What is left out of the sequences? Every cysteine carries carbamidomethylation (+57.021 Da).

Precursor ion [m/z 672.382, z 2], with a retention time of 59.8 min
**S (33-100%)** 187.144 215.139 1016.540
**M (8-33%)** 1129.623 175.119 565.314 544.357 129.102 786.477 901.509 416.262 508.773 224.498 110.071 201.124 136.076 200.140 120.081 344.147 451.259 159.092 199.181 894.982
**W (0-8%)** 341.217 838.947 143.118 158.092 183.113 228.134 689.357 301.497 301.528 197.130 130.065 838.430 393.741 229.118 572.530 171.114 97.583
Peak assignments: internal AV-CO 143.118, y1-NH3 158.092, internal AV 171.114, y1 175.119, a2 187.144, b2-H2O 197.130, internal KA 200.140, internal ID-CO 201.124, b2 215.139, internal ID 229.118, internal IDD 344.147, y7^2+ 393.741, y4 416.262, y8^2+ 451.259, y9^2+ 508.773, y5 544.357, y10^2+ 565.314, y7 786.477, y8 901.509, y9 1016.540, y10 1129.623
Plausible peptides:
* TLIDDLEKAVAR (0.99)
Mods: none
Elemental formula: C58H102N16O20
From protein: Elongation factor G-like protein EF-G2 (OGH68_06285, A0ABY6IHC0)
Position in protein: 266-277
Observed mass: 1342.749 Da
Order taken from the database: T1-L2, L6-E7, A9-A11

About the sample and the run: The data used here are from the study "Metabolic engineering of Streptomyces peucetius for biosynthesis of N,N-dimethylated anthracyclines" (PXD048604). Organism of origin: Streptomyces peucetius subsp. caesius. Protease: trypsin. Spectra were recorded on Q Exactive HF using HCD fragmentation.